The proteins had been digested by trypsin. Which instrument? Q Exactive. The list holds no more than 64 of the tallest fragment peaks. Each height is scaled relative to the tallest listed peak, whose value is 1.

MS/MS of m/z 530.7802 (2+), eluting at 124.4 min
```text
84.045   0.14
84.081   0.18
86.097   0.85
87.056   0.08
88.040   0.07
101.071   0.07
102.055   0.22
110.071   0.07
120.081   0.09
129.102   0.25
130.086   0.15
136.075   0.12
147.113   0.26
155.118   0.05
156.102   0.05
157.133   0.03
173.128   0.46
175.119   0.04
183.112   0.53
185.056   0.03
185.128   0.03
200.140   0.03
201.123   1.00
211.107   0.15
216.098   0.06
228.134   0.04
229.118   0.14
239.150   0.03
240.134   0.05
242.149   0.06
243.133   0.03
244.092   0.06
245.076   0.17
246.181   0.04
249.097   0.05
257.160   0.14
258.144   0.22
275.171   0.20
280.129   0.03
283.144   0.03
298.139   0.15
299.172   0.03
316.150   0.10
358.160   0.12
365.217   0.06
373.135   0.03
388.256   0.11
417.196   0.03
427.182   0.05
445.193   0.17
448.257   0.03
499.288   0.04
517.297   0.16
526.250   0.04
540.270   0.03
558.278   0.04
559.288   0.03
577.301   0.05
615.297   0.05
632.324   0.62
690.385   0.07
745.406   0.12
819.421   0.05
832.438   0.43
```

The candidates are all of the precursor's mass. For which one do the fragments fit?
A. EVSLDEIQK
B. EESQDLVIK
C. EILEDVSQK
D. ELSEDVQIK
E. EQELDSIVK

Answer: A

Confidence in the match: confident, 99%
Assigned peaks: 84.045 -> immonium E-18; 84.081 -> immonium K-17; 86.097 -> immonium L/I; 88.040 -> immonium D; 101.071 -> immonium Q; 102.055 -> a1; 129.102 -> y1-18; 130.086 -> y1-17; 147.113 -> y1; 201.123 -> a2; 211.107 -> b2-18; 229.118 -> b2; 242.149 -> internal-IQ; 243.133 -> internal-EI; 245.076 -> internal-DE; 257.160 -> y2-18; 258.144 -> y2-17; 275.171 -> y2; 298.139 -> b3-18; 316.150 -> b3; 358.160 -> internal-LDE; 388.256 -> y3; 445.193 -> internal-SLDE; 499.288 -> y4-18; 517.297 -> y4; 526.250 -> b5-18; 615.297 -> y5-17; 632.324 -> y5; 745.406 -> y6; 832.438 -> y7
Further peaks fit a co-eluting peptide: NEELEAMVK, 2+, precursor 531.76. Ions: 244.092 -> b2; 246.181 -> y2; 373.135 -> b3; 448.257 -> y4; 577.301 -> y5; 690.385 -> y6; 819.421 -> y7